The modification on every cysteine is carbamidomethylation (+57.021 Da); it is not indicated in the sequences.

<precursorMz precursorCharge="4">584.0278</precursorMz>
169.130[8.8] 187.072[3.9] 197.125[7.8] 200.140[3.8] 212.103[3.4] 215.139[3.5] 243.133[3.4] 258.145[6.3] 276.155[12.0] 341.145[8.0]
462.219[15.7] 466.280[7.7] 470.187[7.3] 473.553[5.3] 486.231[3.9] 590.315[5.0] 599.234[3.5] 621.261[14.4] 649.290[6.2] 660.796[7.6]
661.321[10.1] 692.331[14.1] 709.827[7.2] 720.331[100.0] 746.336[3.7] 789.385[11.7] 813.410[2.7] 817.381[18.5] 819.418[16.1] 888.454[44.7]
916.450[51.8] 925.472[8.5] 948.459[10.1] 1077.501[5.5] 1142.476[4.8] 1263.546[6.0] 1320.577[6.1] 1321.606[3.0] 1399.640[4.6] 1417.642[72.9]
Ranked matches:
1) VDRDYAPVPGGEEEGTAKGEEK (confidence 0.99)
Formula: C98H153N27O39; Calculated monoisotopic mass: 2332.0819 Da; Mass error: +0.1 ppm; Cleavages seen: 12 of 21; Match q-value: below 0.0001; From protein: SHSP domain-containing protein (SMACR_05679, A0A8S8ZEY1); Protein's organism: Sordaria macrospora; Neutral mass: 2332.082 Da; Order not fixed by the main ion series: V1-D4, G10-E12, G15-A17, G19-E20, E21-K22
Annotated peaks: 187.072 -> internal GE | 200.140 -> internal AK | 212.103 -> internal PGG | 258.145 -> y2-H2O | 276.155 -> y2 | 341.145 -> internal PGGE | 462.219 -> y4 | 470.187 -> internal PGGEE | 486.231 -> b4 | 590.315 -> y5 | 649.290 -> b5 | 660.796 -> y13 2+ | 692.331 -> a6 | 720.331 -> b6 | 789.385 -> a7 | 817.381 -> b7 | 819.418 -> y8 | 888.454 -> a8 | 916.450 -> b8 | 948.459 -> y9 | 1077.501 -> y10 | 1320.577 -> y13 | 1399.640 -> y14-H2O | 1417.642 -> y14

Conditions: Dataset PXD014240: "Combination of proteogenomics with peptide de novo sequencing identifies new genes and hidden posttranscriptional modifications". Organism of origin: Sordaria macrospora. Recorded for this sample: strain: R19027 (wild type); genotype: wild type; genome: PRJNA391581; material: mycelium; time: 7 days; medium: BMM liquid medium; method: trypsin digestion, pH 8. Proteins were digested with trypsin.